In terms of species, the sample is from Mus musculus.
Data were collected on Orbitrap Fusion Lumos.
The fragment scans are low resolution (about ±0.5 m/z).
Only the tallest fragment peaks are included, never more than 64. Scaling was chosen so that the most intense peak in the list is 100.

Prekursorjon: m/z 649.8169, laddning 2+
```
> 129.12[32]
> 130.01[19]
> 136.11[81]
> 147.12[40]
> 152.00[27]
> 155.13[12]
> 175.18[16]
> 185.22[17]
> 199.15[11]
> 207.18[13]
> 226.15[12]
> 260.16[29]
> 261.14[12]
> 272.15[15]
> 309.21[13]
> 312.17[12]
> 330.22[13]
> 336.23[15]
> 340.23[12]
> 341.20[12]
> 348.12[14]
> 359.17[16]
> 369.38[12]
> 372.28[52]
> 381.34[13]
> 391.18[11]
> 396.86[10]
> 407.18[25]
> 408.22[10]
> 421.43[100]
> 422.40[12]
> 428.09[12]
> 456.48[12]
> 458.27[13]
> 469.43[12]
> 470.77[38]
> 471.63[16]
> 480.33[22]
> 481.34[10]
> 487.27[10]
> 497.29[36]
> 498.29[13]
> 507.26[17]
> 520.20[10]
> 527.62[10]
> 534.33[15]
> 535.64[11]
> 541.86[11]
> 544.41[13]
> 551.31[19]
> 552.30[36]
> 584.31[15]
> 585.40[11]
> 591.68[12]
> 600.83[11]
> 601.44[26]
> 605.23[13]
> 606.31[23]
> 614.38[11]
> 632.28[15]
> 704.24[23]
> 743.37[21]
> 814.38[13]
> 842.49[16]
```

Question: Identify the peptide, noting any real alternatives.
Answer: HS(+79.97)GQDVHVVLK
Assignment confidence: firm, 99%

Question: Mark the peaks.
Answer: b_7²⁺ or b_8-H3PO4²⁺ 421.43; b_7-H3PO4²⁺ 372.28; y_1 147.12; b_8²⁺ 470.77; y_1-H2O 129.12; y_2 260.16; b_6 704.24; b_6-H3PO4 606.31; b_7-H3PO4 743.37; b_5-H3PO4 507.26; y_3 359.17; b_8-H3PO4 842.49; b_2-H3PO4 207.18; y_4 458.27; b_5 605.23; y_3-H2O 341.20; y_8²⁺ 469.43; p-H3PO4²⁺ 600.83

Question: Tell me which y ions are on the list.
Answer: y1, y2, y3, y4 and y8.

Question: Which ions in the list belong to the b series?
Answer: b5, b6 and b8.